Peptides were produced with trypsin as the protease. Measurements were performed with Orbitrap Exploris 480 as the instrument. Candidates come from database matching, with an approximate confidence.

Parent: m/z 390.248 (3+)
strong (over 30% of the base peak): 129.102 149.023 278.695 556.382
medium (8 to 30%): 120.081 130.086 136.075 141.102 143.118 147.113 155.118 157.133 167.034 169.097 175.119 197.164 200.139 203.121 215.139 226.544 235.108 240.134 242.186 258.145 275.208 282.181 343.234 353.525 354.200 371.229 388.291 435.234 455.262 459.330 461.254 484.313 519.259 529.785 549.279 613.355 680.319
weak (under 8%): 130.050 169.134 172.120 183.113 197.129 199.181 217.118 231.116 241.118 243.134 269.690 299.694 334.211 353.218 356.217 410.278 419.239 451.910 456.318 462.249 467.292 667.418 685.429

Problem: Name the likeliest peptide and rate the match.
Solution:
1) KEILEPALKK | very high, 99%

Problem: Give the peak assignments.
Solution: 129.102 (y1-18); 130.086 (y1-17); 147.113 (y1); 240.134 (b2-18); 241.118 (b2-17); 258.145 (b2); 275.208 (y2); 278.695 (y5^2); 282.181 (internal PAL); 334.211 (y6-18^2); 343.234 (a3); 353.218 (b3-18); 354.200 (b3-17); 356.217 (internal EIL); 371.229 (b3); 388.291 (y3); 410.278 (internal PALK); 456.318 (a4); 459.330 (y4); 467.292 (b4-17); 484.313 (b4); 556.382 (y5); 613.355 (b5); 667.418 (y6-18); 685.429 (y6)